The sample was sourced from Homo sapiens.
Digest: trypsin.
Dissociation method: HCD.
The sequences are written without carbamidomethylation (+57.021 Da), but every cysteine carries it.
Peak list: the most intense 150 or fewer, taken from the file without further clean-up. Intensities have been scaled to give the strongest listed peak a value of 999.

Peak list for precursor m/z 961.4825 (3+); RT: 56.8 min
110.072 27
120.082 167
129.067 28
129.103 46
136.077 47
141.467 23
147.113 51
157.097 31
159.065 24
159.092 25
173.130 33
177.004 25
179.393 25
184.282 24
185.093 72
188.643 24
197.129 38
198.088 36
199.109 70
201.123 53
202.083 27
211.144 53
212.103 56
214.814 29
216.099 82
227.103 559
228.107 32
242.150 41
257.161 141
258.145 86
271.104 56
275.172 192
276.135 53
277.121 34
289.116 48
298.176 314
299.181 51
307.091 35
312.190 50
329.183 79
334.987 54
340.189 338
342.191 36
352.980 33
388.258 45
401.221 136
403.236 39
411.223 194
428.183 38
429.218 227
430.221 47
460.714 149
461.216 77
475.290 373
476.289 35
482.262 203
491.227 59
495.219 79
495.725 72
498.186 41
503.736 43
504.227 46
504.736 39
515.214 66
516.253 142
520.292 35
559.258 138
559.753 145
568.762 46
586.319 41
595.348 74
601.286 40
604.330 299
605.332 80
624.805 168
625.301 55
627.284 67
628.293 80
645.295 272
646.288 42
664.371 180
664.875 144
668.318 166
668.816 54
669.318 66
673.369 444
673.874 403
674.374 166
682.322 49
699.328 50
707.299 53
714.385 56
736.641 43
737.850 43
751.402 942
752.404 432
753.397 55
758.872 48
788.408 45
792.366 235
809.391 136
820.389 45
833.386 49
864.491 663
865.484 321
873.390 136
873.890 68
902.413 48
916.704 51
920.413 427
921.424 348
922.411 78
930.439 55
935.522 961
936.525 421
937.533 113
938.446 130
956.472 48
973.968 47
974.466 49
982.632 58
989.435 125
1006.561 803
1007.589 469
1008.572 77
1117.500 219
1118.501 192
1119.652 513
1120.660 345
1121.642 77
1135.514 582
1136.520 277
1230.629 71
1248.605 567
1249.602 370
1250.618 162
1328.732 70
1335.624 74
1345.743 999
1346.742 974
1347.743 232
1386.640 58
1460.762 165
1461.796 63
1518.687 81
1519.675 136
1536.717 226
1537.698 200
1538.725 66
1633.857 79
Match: SPLMSEFQSQISSNPELAAIFESIQK selected as M+1, 90%
Chemical formula: C127H201N31O43S | Calculated monoisotopic mass: 2880.4215 Da | Intensity explained: 78% | Bond coverage: 21 of 25 | From protein: Cullin-associated NEDD8-dissociated protein 1 (CAND1, Q86VP6) | Residues: 1192-1217
Fragment matches: imm. F = 120.082, y1-H2O = 129.103, y1 = 147.113, a2 = 157.097, int. IS-CO = 173.130, b2 = 185.093, int. QS-H2O = 198.088, int. PE-CO = 199.109, int. IS = 201.123, int. SN = 202.083, int. PL = 211.144, int. NP = 212.103, int. QS = 216.099, int. PE = 227.103, int. PE isotope = 228.107, int. QI = 242.150, y2-H2O = 257.161, y2-NH3 = 258.145, int. SSN-H2O = 271.104, y2 = 275.172, int. FQ = 276.135, int. EF = 277.121, int. SSN = 289.116, b3 = 298.176, b3 isotope = 299.181, int. SQI = 329.183, int. PEL = 340.189, y3 = 388.258, a4 = 401.221, int. AAIF = 403.236, int. PELA = 411.223, int. SNPE = 428.183, b4 = 429.218, b4 isotope = 430.221, y4 = 475.290, y4 isotope = 476.289, int. PELAA = 482.262, int. FQSQ = 491.227, b5 = 516.253, y5-H2O = 586.319, int. PELAAI = 595.348, y5 = 604.330, y5 isotope = 605.332, b6-H2O = 627.284, b6-H2O isotope = 628.293, b6 = 645.295, y12-H2O 2+ = 664.371, y12-H2O 2+ isotope = 664.875, y12 2+ = 673.369, y12 2+ isotope = 673.874, y12 2+ 2nd isotope = 674.374, y6 = 751.402, y6 isotope = 752.404, b7 = 792.366, y7 = 864.491, b8-H2O = 902.413, b8 = 920.413, b8 isotope = 921.424, y8 = 935.522, y8 isotope = 936.525, y8 2nd isotope = 937.533, b9-H2O = 989.435, y9 = 1006.561, b10-H2O = 1117.500, b10-H2O isotope = 1118.501, y10 = 1119.652, y10 isotope = 1120.660, b10 = 1135.514, b10 isotope = 1136.520, b11 = 1248.605, b11 isotope = 1249.602, y12-NH3 = 1328.732, b12 = 1335.624, y12 = 1345.743, y12 isotope = 1346.742, y12 2nd isotope = 1347.743, b14-H2O = 1518.687, b14-NH3 = 1519.675, b14 = 1536.717, y15 = 1633.857